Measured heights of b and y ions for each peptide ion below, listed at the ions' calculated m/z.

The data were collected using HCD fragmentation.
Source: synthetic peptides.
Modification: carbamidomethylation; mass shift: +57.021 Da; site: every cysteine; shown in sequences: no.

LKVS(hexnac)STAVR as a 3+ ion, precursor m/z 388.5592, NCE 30
175.119,"490" <y1>
242.186,"999" <b2>
274.187,"100" <y2>
341.255,"609" <b3>
345.224,"100" <y3>
446.272,"170" <y4>
533.304,"569" <y5>

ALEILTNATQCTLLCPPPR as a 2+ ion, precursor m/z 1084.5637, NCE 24
175.119,"45" <y1>
185.128,"34" <b2>
314.171,"79" <b3>
369.224,"68" <y3>
427.255,"182" <b4>
466.277,"999" <y4>
540.339,"91" <b5>
626.308,"386" <y5>
641.387,"45" <b6>
739.392,"91" <y6>
826.467,"91" <b8>
852.476,"79" <y7>
953.524,"57" <y8>
1055.573,"23" <b10>
1113.554,"148" <y9>
1241.613,"148" <y10>
1316.651,"45" <b12>
1342.661,"182" <y11>
1413.698,"136" <y12>
1429.736,"34" <b13>
1527.741,"91" <y13>
1542.820,"45" <b14>
1628.788,"182" <y14>
1702.850,"45" <b15>
1741.872,"45" <y15>

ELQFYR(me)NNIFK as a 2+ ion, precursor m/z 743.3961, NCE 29
147.113,"410" <y1>
243.134,"100" <b2>
294.181,"999" <y2>
371.193,"180" <b3>
407.265,"70" <y3>
483.246,"20" <b7++>
518.261,"70" <b4>
521.308,"30" <y4>
540.267,"290" <b8++>
558.303,"70" <y8++>
596.809,"110" <b9++>
622.333,"280" <y9++>
635.351,"50" <y5>
670.343,"40" <b10++>
678.875,"190" <y10++>
805.468,"80" <y6>
851.441,"40" <b6>
965.484,"60" <b7>
968.531,"180" <y7>
1079.527,"350" <b8>
1115.600,"260" <y8>
1192.611,"619" <b9>
1243.658,"130" <y9>
1339.679,"300" <b10>

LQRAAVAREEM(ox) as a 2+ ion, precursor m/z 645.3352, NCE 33
166.053,"180" <y1>
242.150,"210" <b2>
295.096,"50" <y2>
398.251,"250" <b3>
424.138,"20" <y3>
433.770,"240" <b8++>
469.288,"50" <b4>
498.291,"190" <b9++>
524.764,"60" <y9++>
540.325,"100" <b5>
562.812,"999" <b10++>
588.793,"50" <y10++>
639.394,"220" <b6>
651.277,"110" <y5>
710.431,"190" <b7>
750.345,"90" <y6>
821.382,"100" <y7>
892.419,"210" <y8>

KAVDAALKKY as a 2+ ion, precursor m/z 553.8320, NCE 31
182.081,"638" <y1>
200.139,"191" <b2>
299.208,"149" <b3>
310.176,"723" <y2>
414.235,"255" <b4>
438.271,"170" <y3>
463.295,"999" <b9++>
485.272,"85" <b5>
489.785,"43" <y9++>
551.355,"85" <y4>
556.309,"234" <b6>
622.392,"43" <y5>
669.393,"425" <b7>
693.429,"191" <y6>
797.488,"531" <b8>
808.456,"213" <y7>
907.525,"298" <y8>
978.562,"319" <y9>

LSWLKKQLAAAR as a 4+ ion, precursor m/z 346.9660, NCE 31
175.119,"519" <y1>
194.619,"10" <y4++>
201.123,"50" <b2>
246.156,"270" <y2>
317.193,"999" <y3>
379.238,"290" <y7++>
380.569,"30" <b10+++>
387.203,"50" <b3>
388.230,"969" <y4>
395.580,"50" <y10+++>
424.591,"140" <y11+++>
442.771,"40" <b7++>
443.285,"470" <y8++>
499.827,"579" <y9++>
501.314,"490" <y5>
592.867,"60" <y10++>
629.373,"470" <y6>
757.468,"430" <y7>
885.563,"30" <y8>

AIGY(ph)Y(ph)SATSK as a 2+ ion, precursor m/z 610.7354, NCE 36
147.113,"300" <y1>
185.128,"300" <b2>
234.145,"380" <y2>
242.150,"100" <b3>
335.193,"390" <y3>
406.230,"240" <y4>
490.164,"80" <y7++>
493.262,"390" <y5>
518.675,"500" <y8++>
575.217,"120" <y9++>
736.291,"350" <y6>
979.321,"140" <y7>
1036.342,"999" <y8>

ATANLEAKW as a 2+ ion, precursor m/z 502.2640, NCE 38
173.092,"888" <b2>
205.097,"644" <y1>
244.129,"89" <b3>
333.192,"999" <y2>
358.172,"178" <b4>
400.219,"122" <b8++>
404.229,"644" <y3>
471.256,"122" <b5>
533.272,"389" <y4>
646.356,"333" <y5>
760.399,"255" <y6>
831.436,"222" <y7>
932.484,"44" <y8>

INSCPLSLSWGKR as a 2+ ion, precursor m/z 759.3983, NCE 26
175.119,"83" <y1>
228.134,"208" <b2>
315.166,"125" <b3>
360.235,"42" <y3>
475.197,"125" <b4>
522.303,"125" <y9++>
546.315,"42" <y4>
602.319,"208" <y10++>
633.347,"166" <y5>
645.835,"416" <y11++>
685.334,"42" <b6>
702.856,"291" <y12++>
746.431,"83" <y6>
833.463,"208" <y7>
946.547,"83" <y8>
1043.600,"999" <y9>
1203.630,"83" <y10>
1290.662,"166" <y11>

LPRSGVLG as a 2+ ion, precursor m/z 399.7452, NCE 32
189.123,"170" <y2>
367.245,"20" <b3>
511.299,"190" <b5>
588.346,"40" <y6>
610.367,"999" <b6>
685.399,"250" <y7>
723.451,"30" <b7>

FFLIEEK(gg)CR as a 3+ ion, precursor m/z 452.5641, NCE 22
175.119,"20" <y1>
289.147,"40" <y3++>
295.144,"330" <b2>
335.150,"130" <y2>
353.669,"40" <y4++>
408.228,"120" <b3>
418.190,"130" <y5++>
474.732,"330" <y6++>
521.312,"30" <b4>
531.274,"999" <y7++>
577.287,"120" <y3>
604.808,"340" <y8++>
650.355,"30" <b5>
706.330,"120" <y4>
779.397,"10" <b6>
835.373,"290" <y5>
948.457,"60" <y6>

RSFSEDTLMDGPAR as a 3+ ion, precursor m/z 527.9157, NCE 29
175.119,"110" <y1>
244.140,"10" <b2>
323.652,"60" <y6++>
343.209,"110" <y3>
361.659,"20" <b6++>
391.209,"40" <b3>
400.230,"959" <y4>
412.183,"110" <b7++>
478.241,"90" <b4>
515.257,"999" <y5>
607.283,"160" <b5>
646.298,"969" <y6>
704.314,"20" <b13++>
722.310,"460" <b6>
759.382,"130" <y7>
823.358,"759" <b7>
936.442,"480" <b8>